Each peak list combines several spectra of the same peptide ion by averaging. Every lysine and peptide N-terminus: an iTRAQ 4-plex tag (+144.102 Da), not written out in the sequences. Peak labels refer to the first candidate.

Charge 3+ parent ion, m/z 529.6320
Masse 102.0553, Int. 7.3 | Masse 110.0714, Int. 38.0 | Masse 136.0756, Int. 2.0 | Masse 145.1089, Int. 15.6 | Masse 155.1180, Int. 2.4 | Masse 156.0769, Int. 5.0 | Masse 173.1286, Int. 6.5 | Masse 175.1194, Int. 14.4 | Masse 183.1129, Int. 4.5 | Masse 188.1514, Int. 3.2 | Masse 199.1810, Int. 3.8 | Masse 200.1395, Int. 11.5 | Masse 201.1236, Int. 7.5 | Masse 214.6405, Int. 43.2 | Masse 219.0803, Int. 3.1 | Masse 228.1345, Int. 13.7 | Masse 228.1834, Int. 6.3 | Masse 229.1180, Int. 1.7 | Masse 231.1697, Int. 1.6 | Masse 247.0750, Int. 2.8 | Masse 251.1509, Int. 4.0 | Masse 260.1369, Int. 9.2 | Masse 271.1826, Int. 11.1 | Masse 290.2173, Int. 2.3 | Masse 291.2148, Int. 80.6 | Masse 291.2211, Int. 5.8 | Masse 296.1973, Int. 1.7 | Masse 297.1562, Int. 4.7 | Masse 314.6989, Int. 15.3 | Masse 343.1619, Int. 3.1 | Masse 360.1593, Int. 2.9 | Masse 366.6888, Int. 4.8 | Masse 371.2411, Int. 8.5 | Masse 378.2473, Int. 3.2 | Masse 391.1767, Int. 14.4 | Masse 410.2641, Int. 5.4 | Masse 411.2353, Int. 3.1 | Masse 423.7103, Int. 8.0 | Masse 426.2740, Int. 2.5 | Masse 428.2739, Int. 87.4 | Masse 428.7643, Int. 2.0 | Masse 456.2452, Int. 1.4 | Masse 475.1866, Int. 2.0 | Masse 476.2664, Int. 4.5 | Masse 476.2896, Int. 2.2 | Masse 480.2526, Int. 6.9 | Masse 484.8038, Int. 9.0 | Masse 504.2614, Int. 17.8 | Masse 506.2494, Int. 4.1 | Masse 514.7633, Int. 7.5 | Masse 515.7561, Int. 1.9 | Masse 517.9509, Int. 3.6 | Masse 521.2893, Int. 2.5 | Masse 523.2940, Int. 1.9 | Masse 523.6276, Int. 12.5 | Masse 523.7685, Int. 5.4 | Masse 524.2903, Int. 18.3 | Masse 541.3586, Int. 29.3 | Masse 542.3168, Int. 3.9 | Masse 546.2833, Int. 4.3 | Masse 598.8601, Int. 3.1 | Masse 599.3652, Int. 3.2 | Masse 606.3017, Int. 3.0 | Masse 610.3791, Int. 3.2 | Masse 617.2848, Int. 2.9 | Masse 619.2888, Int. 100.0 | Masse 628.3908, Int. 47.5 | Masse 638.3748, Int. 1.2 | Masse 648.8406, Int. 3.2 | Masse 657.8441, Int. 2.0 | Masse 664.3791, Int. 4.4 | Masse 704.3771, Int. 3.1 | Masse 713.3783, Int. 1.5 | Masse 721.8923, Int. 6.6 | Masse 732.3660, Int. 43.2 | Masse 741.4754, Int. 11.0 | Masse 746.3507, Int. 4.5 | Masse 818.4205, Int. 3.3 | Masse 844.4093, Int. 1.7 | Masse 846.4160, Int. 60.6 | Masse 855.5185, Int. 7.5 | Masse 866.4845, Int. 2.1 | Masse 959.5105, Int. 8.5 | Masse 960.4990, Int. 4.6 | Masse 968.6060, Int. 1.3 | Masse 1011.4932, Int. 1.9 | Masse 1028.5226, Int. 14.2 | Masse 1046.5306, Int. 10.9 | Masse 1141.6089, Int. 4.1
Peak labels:
291.2148	y1
428.2739	y2
214.6405	y2^2+
541.3586	y3
271.1826	y3^2+
628.3908	y4
314.6989	y4^2+
741.4754	y5
371.2411	y5^2+
855.5185	y6
968.6060	y7
484.8038	y7^2+
542.3168	y8^2+
598.8601	y9^2+
664.3791	y10^2+
260.1369	b1
391.1767	b2
504.2614	b3
619.2888	b4
732.3660	b5
846.4160	b6
1046.5306	b8
648.8406	b10^2+
410.2641	y2-18
610.3791	y4-18
476.2896	y7-17^2+
1028.5226	b8-18
1141.6089	b9-18
476.2664	a3
704.3771	a5
818.4205	a6
523.6276	precursor-18^3+
173.1286	int LS-28
183.1129	int LS-18
200.1395	int IN-28
201.1236	int LS
228.1345	int IN
229.1180	int ID
251.1509	int IH
343.1619	int DIN
360.1593	int MID
456.2452	int IDIN
110.0714	H immonium
145.1089	intact tag
599.3652	y9^2+ isotope
Matches: {"DMIDINLSIHK": "almost certain, 99%"}
Modified residues: only the fixed ones; Backbone bonds with an ion: 10 of 10; Organism: Plasmodium falciparum; Residues whose order the peaks leave open: none

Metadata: The biological source of the sample is Plasmodium falciparum. Fragmentation technique: HCD.